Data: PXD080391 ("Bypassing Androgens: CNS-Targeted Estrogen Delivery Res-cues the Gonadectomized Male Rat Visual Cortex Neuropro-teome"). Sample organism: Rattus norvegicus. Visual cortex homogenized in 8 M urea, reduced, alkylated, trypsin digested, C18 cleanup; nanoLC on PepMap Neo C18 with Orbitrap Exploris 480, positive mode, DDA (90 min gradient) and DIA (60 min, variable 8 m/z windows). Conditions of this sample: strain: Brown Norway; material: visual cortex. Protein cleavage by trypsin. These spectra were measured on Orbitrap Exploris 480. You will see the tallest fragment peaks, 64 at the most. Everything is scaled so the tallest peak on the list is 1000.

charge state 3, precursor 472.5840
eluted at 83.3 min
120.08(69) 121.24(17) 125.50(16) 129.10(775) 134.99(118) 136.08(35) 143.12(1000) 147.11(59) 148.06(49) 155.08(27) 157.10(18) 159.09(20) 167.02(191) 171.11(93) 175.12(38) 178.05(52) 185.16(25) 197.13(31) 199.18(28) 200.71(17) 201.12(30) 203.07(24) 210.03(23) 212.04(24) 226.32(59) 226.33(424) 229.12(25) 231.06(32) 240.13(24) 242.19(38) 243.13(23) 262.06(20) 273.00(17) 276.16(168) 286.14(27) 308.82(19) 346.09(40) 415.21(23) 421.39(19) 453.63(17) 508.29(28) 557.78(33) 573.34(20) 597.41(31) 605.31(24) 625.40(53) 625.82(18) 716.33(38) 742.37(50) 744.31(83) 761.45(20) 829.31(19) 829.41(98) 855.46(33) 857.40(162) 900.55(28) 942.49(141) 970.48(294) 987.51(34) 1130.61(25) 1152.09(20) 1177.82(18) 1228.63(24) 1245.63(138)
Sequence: GLDDDLRELLKE (0.99)
PTMs: none
Formula: C60H102N16O23
Monoisotopic mass: 1414.7304 Da
Source protein: Serine/threonine-protein phosphatase CPPED1 (Cpped1, Q66H71)
Location: 301-312
Species: Rattus norvegicus
Measured neutral mass: 1414.730 Da
Order not fixed by the main ion series: G1-L2, L6-L10
Peaks accounted for:
y(1) 148.06
y(2) 276.16
y(7) 900.55
y(8)²⁺ 508.29
y(9) 1130.61
y(10) 1245.63
b(2) 171.11
b(3) 286.14
a(2) 143.12
internal DDD 346.09